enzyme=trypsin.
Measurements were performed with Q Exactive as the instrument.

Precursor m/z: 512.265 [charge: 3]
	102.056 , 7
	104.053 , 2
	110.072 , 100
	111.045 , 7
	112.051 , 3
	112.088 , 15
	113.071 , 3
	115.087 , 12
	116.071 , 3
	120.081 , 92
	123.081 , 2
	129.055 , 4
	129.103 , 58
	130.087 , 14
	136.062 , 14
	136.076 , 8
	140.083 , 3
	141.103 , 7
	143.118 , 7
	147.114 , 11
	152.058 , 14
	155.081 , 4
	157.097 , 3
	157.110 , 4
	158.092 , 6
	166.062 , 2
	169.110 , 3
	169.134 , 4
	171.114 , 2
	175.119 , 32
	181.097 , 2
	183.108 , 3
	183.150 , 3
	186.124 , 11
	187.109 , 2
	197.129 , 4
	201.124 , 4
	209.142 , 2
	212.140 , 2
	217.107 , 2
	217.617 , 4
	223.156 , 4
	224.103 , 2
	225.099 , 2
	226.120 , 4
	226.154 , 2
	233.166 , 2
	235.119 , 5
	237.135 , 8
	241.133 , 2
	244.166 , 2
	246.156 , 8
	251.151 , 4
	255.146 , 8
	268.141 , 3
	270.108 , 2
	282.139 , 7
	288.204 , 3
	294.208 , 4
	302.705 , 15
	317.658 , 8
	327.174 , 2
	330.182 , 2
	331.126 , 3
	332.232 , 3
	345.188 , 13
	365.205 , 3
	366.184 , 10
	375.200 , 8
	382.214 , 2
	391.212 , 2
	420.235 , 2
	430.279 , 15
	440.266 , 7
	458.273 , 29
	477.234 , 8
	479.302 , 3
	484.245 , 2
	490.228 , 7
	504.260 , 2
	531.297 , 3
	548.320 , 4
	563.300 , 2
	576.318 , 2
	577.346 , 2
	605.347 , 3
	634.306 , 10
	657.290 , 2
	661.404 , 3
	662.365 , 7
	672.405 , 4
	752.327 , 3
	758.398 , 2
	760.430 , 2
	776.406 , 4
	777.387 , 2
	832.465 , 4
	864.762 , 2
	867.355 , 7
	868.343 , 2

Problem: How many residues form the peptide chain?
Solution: Length: 13 residues.

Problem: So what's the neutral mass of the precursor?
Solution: It is 1533.773 Da, since (m/z − 1.00728) × 3 gives that value.

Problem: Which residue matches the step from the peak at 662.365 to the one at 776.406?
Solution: The residue mass of asparagine (N) is 114.043, which matches the gap of 114.041.

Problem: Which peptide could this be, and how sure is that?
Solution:
1. RTSLFGNLS(ph)FGKK, near certain

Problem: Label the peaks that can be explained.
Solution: 112.088: immonium R-NH3, 120.081: immonium F, 129.103: y1-H2O, 130.087: y1-NH3, 147.114: y1, 241.133: b2-NH3, 327.174: b3-H2O, 332.232: y3, 345.188: b3, 430.279: a4, 440.266: b4-H2O, 458.273: b4, 479.302: y4, 548.320: y5-H3PO4, 577.346: a5, 605.347: b5, 661.404: y6-H3PO4, 662.365: b6, 758.398: b7-H2O, 776.406: b7, 832.465: y8-H3PO4

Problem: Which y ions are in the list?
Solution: y1, y3 and y4.

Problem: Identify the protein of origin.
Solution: PH domain-containing protein (NCU00935, Q7SFB2), residues 380 to 392.